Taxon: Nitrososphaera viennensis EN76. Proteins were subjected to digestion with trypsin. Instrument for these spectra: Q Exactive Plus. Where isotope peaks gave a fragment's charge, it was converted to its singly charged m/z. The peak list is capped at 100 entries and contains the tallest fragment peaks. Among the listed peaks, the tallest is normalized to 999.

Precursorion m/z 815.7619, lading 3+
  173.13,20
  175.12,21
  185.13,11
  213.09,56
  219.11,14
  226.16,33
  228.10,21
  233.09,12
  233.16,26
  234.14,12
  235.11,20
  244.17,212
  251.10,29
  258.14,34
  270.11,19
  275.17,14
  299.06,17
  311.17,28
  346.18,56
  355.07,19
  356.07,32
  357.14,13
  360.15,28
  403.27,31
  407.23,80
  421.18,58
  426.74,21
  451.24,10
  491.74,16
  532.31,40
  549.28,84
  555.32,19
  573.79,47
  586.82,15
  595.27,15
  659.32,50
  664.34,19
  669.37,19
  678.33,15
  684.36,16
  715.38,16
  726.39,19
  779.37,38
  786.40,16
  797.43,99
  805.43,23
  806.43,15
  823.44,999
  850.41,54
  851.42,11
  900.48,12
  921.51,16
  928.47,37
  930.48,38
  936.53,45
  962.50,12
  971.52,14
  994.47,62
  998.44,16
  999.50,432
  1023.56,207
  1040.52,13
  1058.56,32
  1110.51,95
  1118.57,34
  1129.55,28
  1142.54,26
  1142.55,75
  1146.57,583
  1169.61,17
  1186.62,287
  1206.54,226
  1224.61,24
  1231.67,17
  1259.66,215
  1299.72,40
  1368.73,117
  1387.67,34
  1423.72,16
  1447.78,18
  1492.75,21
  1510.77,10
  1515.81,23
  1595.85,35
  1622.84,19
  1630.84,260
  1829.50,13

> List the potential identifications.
{"LADRLNNMAFIYSLPGHEKQK": 0.99}

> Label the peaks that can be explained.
{"185.13": "b(2)+", "219.11": "internal-AF", "233.09": "internal-YS-H2O", "251.10": "internal-YS", "258.14": "y(2)-NH3+", "275.17": "y(2)+", "403.27": "y(3)+", "421.18": "internal-PGHE", "491.74": "b(9)-NH3++", "532.31": "y(4)+", "549.28": "internal-PGHEK", "573.79": "b(10)++", "669.37": "y(5)+", "715.38": "y(12)-NH3++", "726.39": "y(6)+", "797.43": "b(7)+", "805.43": "y(7)-H2O+", "806.43": "y(7)-NH3+", "823.44": "y(7)+", "900.48": "a(8)+", "928.47": "b(8)+", "936.53": "y(8)+", "999.50": "b(9)+", "1023.56": "y(9)+", "1129.55": "b(10)-NH3+", "1146.57": "b(10)+", "1169.61": "y(10)-NH3+", "1186.62": "y(10)+", "1231.67": "a(11)+", "1259.66": "b(11)+", "1299.72": "y(11)+", "1622.84": "b(14)+", "1630.84": "y(14)-H2O+"}